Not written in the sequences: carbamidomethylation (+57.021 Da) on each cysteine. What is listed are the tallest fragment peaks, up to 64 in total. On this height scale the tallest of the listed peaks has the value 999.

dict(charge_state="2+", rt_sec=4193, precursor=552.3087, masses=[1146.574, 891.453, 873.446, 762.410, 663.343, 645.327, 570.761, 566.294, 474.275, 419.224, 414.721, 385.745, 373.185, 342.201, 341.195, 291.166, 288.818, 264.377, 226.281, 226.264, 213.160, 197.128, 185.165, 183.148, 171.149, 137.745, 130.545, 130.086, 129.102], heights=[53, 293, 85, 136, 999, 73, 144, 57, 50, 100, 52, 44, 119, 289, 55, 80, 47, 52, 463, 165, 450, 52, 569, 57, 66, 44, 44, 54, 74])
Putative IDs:
- VLEVPFGASGK (prob. 0.99)
Modifications: none; Formula: C51H82N12O15; Monoisotopic mass: 1102.6023 Da; Share of listed intensity explained: 72%; Protein: CBM20 domain-containing protein (CHLRE_03g183300v5, A0A2K3DXV4); Species: Chlamydomonas reinhardtii; Stretches of unproven order: V1-L2, G7-A8, S9-K11
Peak assignments: [(291.166, "y3"), (419.224, "y5"), (566.294, "y6"), (663.343, "y7"), (762.410, "y8"), (891.453, "y9"), (213.160, "b2"), (342.201, "b3"), (129.102, "y1-H2O"), (130.086, "y1-NH3"), (645.327, "y7-H2O"), (873.446, "y9-H2O"), (185.165, "a2"), (197.128, "int(VP)"), (373.185, "int(PFGA)")]

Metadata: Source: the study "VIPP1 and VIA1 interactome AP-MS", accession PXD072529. The study's record names Synechocystis sp. PCC 6803 and Chlamydomonas reinhardtii. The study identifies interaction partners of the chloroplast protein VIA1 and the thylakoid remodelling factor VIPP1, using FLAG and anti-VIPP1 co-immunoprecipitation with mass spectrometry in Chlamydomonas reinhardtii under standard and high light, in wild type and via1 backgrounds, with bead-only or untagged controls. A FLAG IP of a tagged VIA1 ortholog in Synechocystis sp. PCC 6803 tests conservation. Sample details: extract: co-immunoprecipitation eluate, in-gel trypsin digest. Digestion: trypsin. Fragmentation used: HCD.